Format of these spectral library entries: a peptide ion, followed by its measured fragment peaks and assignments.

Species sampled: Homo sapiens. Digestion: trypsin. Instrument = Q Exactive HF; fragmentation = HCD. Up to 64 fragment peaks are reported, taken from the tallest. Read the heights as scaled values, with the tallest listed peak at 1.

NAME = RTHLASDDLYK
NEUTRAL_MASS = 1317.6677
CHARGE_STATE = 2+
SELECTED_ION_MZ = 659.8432
101.071|0.06;101.108|0.04 [imm K];102.055|0.04;110.072|0.14 [imm H];112.051|0.06
112.087|0.04 [imm R-17];120.081|0.06;129.102|0.60 [y1-18];130.087|0.36 [y1-17];136.064|0.04
136.076|0.61 [imm Y];143.118|0.04;147.113|0.68 [y1];157.109|0.05;175.119|0.14
185.093|0.03;200.140|0.03;201.124|0.03;205.459|0.04;210.025|0.06
244.166|0.11;256.131|0.04;258.148|0.04;292.166|0.09 [y2-18];310.176|0.54 [y2]
332.232|0.03;391.203|0.04 [b7^2];395.220|0.05 [b3];415.219|0.05;419.260|0.05
423.261|0.19 [y3];448.716|0.83 [b8^2];491.261|0.08;505.257|0.20 [b9^2];508.301|0.08 [b4]
532.258|0.04;538.287|0.14 [y4];545.284|0.06;579.336|0.08 [b5];586.789|0.04 [b10^2]
616.312|0.04;642.291|0.07;642.390|0.11;643.386|0.28;645.891|0.05
650.837|0.14 [prec-18^2];651.335|0.19 [prec-17^2];652.328|0.04;686.348|0.04;700.954|0.04
740.346|0.06 [y6];745.870|0.04;764.371|0.04 [b7-17];781.396|0.25 [b7];811.383|0.04 [y7]
824.432|0.04;878.425|0.03;879.408|0.09;896.422|1.00 [b8];981.511|0.07 [a9]
1009.507|0.57 [b9];1144.568|0.17 [y10-18];1172.572|0.30 [b10];1190.584|0.05
Confidence: 0.99

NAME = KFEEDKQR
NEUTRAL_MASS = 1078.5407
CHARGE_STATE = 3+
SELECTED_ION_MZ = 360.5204
84.045|0.11 [imm E-18];84.081|1.00 [imm K-17];86.097|0.19;88.040|0.05 [imm D];88.087|0.04
101.108|0.04 [a1];102.055|0.06 [imm E];110.072|0.12;112.087|0.10 [imm R-17];115.087|0.05
116.071|0.04;120.081|0.18 [imm F];127.087|0.05;129.102|0.59;130.086|0.17
136.076|0.08;147.113|0.90;157.109|0.05 [y1-18];158.092|0.07 [y1-17];175.119|0.35 [y1]
185.165|0.15;186.168|0.18;207.627|0.04 [y3-17^2];213.160|0.08;214.119|0.08
214.163|0.13;216.139|0.04 [y3^2];226.118|0.06;244.129|0.05;246.181|0.06
247.185|0.11;248.161|0.04;249.123|0.10;261.156|0.15;273.654|0.06 [y4^2]
277.119|0.07;283.657|0.04;286.151|0.03 [y2-17];303.178|0.12 [y2];329.169|0.04 [y5-18^2]
330.677|0.07;342.020|0.13;343.017|0.05;350.810|0.29;351.010|0.39
351.211|0.25;351.411|0.09;351.689|0.21;354.846|0.12 [prec-17^3];393.691|0.08 [y6-18^2]
399.234|0.04;402.696|0.05 [y6^2];416.491|0.03;426.996|0.16;427.246|0.18
431.271|0.06 [y3];476.231|0.20 [y7^2];517.298|0.04;546.299|0.06 [y4];563.294|0.13
605.304|0.04;660.345|0.05;675.342|0.10 [y5];804.380|0.03 [y6]
Confidence: 0.99